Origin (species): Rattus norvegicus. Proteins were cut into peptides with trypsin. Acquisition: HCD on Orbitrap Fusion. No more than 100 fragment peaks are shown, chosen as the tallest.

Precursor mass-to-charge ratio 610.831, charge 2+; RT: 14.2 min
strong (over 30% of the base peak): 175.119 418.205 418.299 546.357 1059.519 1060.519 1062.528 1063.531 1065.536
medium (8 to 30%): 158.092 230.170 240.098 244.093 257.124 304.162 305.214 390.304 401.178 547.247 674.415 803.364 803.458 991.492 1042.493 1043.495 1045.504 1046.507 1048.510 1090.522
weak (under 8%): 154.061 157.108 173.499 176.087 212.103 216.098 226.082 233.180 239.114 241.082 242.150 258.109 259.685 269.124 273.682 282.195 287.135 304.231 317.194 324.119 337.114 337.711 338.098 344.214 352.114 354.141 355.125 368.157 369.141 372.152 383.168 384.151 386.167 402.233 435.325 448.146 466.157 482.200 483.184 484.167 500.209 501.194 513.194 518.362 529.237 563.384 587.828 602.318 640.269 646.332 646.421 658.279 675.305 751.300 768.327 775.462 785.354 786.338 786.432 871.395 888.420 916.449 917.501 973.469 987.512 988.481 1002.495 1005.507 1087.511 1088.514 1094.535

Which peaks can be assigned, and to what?
175.12 (y(1)); 418.30 (b(1)); 418.21 (y(3)); 546.36 (b(2)); 674.42 (b(3)); 401.18 (y(3)-17); 803.36 (y(6)); 390.30 (a(1)); 158.09 (y(1)-17); 304.16 (y(2)); 305.21 (tag ion); 803.46 (b(4)); 547.25 (y(4)); 675.31 (y(5)); 917.50 (b(5)); 786.34 (y(6)-17); 602.32 (parent-17^2); 785.35 (y(6)-18); 386.17 (internal-QQE); 287.14 (y(2)-17); 368.16 (internal-QQE-18); 658.28 (y(5)-17); 372.15 (internal-QEN); 775.46 (a(4)); 646.42 (a(3)); 518.36 (a(2)); 501.19 (internal-QENE); 529.24 (y(4)-18); 354.14 (internal-QEN-18); 786.43 (b(4)-17); 157.11 (y(1)-18); 500.21 (internal-QQEN)

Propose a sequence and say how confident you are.
(+304.21)-LQQENER 0.99

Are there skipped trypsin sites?
None were missed.